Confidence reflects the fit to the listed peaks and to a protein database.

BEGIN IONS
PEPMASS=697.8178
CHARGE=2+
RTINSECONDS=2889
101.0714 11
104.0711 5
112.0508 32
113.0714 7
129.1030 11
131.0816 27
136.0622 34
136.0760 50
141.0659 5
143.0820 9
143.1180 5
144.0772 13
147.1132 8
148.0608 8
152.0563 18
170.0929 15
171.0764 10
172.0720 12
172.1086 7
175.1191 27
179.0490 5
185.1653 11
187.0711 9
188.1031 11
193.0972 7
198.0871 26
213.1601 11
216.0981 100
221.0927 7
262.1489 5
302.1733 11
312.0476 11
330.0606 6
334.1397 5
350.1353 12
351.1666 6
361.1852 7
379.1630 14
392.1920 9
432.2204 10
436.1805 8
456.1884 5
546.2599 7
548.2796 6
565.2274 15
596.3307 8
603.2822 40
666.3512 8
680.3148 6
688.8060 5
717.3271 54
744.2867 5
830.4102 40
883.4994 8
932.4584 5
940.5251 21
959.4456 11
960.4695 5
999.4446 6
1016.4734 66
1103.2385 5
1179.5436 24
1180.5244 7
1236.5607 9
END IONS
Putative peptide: (+57.02)-TGYGELNGNAGER, 90%
Mods: carbamidomethylation on the N-terminus
Elemental formula: C56H87N19O23
Monoisotopic mass: 1393.6222 Da
Precursor mass error: -0.8 ppm
Share of listed intensity explained: 64%
Bond coverage: 11 of 12
Protein match: FMR1-interacting protein NUFIP2 (NUFIP2, Q7Z417)
Location: 92-104
Stretches of unproven order: G11-E12
Peak annotations: 175.1191 y(1) +R | 361.1852 y(3) +GE | 432.2204 y(4) +A | 546.2599 y(5) +N | 603.2822 y(6) +G | 717.3271 y(7) +N | 830.4102 y(8) +L | 959.4456 y(9) +E | 1016.4734 y(10) +G | 1179.5436 y(11) +Y | 1236.5607 y(12) +G | 216.0981 b(2) +(+57.02)-TG | 379.1630 b(3) +Y | 436.1805 b(4) +G | 565.2274 b(5) +E | 999.4446 y(10)-NH3 | 198.0871 b(2)-H2O | 131.0816 a(1) | 188.1031 a(2) | 351.1666 a(3) | 688.8060 p-H2O 2+ | 144.0772 int. NG-CO | 172.0720 int. NG | 187.0711 int. GE | 193.0972 int. GY-CO | 221.0927 int. GY | 350.1353 int. YGE | 136.0760 Imm-Y

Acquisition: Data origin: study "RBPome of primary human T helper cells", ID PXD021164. Derived from Homo sapiens. The study maps RNA-binding proteins (the RBPome) of primary T helper cells by UV crosslinking followed by oligo-dT RNA interactome capture and orthogonal organic phase separation. This human RNA interactome capture subset compares UV-crosslinked with non-crosslinked CD4+ T cell blasts cultured under TH0 conditions from separate donors, plus one induced regulatory T cell sample. Recorded for this sample: material: CD4+ T helper cells (TH0 culture); treatment: UV crosslinking; extract: oligo-dT RNA interactome capture eluate, RNase treated. Enzyme used for proteolysis: trypsin. Tandem mass spectra were obtained on Q Exactive HF by means of HCD fragmentation.